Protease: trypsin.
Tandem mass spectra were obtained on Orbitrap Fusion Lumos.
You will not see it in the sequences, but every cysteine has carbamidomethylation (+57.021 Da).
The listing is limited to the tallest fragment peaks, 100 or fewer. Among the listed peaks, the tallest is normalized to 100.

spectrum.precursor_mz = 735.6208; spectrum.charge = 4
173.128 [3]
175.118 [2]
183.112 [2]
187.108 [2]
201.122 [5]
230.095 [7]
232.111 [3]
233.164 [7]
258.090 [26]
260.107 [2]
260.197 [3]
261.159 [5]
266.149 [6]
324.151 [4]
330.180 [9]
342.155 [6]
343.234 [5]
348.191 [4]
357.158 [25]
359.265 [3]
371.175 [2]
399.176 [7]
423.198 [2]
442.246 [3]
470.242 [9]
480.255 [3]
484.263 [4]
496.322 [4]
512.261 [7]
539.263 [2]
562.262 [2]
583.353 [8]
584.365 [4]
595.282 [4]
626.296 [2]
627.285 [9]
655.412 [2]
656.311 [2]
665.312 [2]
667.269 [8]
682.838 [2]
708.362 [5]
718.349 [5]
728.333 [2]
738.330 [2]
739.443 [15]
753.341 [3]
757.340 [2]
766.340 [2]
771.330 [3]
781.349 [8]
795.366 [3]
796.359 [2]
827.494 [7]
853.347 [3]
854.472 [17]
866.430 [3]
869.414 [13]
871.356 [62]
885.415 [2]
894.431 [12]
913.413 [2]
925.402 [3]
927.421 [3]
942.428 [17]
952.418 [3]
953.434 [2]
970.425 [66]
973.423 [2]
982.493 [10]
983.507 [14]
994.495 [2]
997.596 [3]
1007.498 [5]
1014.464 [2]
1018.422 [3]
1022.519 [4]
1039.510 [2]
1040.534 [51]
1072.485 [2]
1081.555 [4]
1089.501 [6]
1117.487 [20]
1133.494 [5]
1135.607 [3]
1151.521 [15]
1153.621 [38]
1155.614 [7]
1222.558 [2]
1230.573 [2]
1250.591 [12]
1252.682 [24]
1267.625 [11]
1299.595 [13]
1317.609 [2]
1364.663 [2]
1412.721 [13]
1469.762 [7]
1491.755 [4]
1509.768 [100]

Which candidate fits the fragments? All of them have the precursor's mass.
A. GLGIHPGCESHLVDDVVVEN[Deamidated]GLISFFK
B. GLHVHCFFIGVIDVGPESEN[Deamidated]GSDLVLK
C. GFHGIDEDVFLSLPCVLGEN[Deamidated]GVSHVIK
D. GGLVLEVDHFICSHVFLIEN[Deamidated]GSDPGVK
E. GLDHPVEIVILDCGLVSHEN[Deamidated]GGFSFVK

Answer: C

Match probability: 99%
Assigned peaks:
mz,ion
1509.768,y14
970.425,b9
871.356,b8
1040.534,y10
1153.621,y11
258.090,int(PC)
357.158,int(PCV)
1252.682,y12
1117.487,b10
854.472,y8
942.428,a9
739.443,y7
983.507,y9
1412.721,y13
1299.595,b12-H2O
470.242,int(LPCV)
627.285,b6
330.180,int(FLS-H2O)
583.353,y5
230.095,int(PC-CO)
512.261,b5
399.176,b4
233.164,int(FL-CO)
342.155,b3
1089.501,a10
201.122,int(LS)
261.159,int(FL)
1022.519,y10-H2O
1491.755,y14-H2O
484.263,a5
348.191,int(FLS)
496.322,y4
232.111,int(CV-CO)
952.418,b9-H2O
260.197,y2
1135.607,y11-H2O
173.128,int(LS-CO)
853.347,b8-H2O
359.265,y3
1230.573,b11
1317.609,b12
423.198,int(HGID)
260.107,int(CV)
183.112,int(LS-H2O)
371.175,int(LPC)
187.108,int(VS)
1222.558,b23++